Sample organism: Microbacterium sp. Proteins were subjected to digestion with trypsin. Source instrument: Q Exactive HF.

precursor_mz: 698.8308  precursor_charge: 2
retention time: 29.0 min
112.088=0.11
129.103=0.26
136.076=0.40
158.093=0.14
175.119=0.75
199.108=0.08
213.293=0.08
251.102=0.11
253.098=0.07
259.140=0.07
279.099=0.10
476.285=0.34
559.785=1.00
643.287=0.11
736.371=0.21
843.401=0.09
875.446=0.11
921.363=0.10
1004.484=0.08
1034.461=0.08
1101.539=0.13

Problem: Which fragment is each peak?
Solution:
175.119: y1
476.285: y4
736.371: y6
559.785: y9++
279.099: b2
921.363: b7
1034.461: b8
158.093: y1-NH3
259.140: y2-NH3
875.446: y7-NH3
1004.484: y8-NH3
1101.539: y9-NH3
643.287: b5-H2O
251.102: a2
112.088: imm(R-NH3)
136.076: imm(Y)

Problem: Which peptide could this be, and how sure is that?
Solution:
1) YDPERMELSTR [high, 99%]

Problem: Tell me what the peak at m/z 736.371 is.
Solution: The identity of the m/z 736.371 peak is y6: the last 6 residues (MELSTR), charge 1+.

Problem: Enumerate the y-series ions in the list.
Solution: y1, y4, y6 and y9.